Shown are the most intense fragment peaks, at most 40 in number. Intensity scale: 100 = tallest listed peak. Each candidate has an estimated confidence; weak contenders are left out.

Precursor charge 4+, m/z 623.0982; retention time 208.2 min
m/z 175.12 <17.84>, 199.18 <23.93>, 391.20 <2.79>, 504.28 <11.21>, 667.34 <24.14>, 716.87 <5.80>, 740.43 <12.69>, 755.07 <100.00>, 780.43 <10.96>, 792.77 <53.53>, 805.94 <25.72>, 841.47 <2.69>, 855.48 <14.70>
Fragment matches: 175.12 -> y1 +R, 391.20 -> y3 +TD, 504.28 -> y4 +L, 667.34 -> y5 +Y, 780.43 -> y6 +L, 755.07 -> y20+++, 792.77 -> y21+++ +L, 740.43 -> b14++, 805.94 -> b15++ +M, 855.48 -> b16++ +V, 199.18 -> a2
Ranked matches:
* ILAARPAGSRFEPLMVLYLTDR [90%]
Modifications: none
Elemental formula: C113H185N31O30S
Monoisotopic mass: 2488.3624 Da
Mass error: +0.5 ppm
Explained intensity: 97%
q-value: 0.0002
Taxon: Pseudomonas putida

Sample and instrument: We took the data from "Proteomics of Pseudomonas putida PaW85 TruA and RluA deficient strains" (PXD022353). The analysed material came from Pseudomonas putida KT2440. Recorded for this sample: strain: PaW85 (KT2440 isogenic); material: whole cells; genotype: wild type; medium: M9 glucose + casamino acids; time: mid-log phase. Proteins were proteolysed with trypsin. Mass spectrometer: LTQ Orbitrap XL.